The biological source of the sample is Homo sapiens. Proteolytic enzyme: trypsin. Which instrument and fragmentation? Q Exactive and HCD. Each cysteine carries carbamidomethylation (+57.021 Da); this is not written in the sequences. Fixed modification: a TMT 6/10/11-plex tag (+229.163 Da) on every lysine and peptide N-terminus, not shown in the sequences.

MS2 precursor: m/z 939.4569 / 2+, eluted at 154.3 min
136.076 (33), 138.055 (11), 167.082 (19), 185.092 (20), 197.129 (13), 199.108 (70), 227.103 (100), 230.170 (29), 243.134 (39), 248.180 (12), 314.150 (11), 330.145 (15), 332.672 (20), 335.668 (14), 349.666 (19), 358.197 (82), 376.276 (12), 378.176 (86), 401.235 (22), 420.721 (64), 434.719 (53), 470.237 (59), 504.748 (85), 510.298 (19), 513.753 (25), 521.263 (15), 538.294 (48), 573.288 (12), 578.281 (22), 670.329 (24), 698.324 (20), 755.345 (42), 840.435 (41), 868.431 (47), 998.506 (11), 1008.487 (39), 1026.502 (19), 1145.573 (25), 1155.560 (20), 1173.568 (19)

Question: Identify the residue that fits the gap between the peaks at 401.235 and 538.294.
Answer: Spacing 137.059 -> histidine (H), residue mass 137.059.

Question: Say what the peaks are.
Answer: {"y3 +PEI": 358.197, "y4 +Y": 521.263, "b2 +GN": 401.235, "b3 +H": 538.294, "b4 +C": 698.324, "b5 +G": 755.345, "b6 +I": 868.431, "b7(2+) +A": 470.237, "b8 +S": 1026.502, "b8(2+)": 513.753, "b9 +F": 1173.568, "y2-H2O": 243.134, "b8-H2O": 1008.487, "b8-H2O(2+)": 504.748, "b9-H2O": 1155.560, "b9-H2O(2+)": 578.281, "b11-H2O(2+)": 670.329, "a3": 510.298, "a6": 840.435, "a8": 998.506, "a9": 1145.573, "int(PS-H2O)": 167.082, "int(PS)": 185.092, "int(PE-CO)": 199.108, "int(PE)": 227.103, "Imm-Y": 136.076, "cleaved tag": 230.170}

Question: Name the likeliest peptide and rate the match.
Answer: GNHCGIASFPSYPEI
Chance of being right: 0.99

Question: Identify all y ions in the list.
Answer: y3 and y4.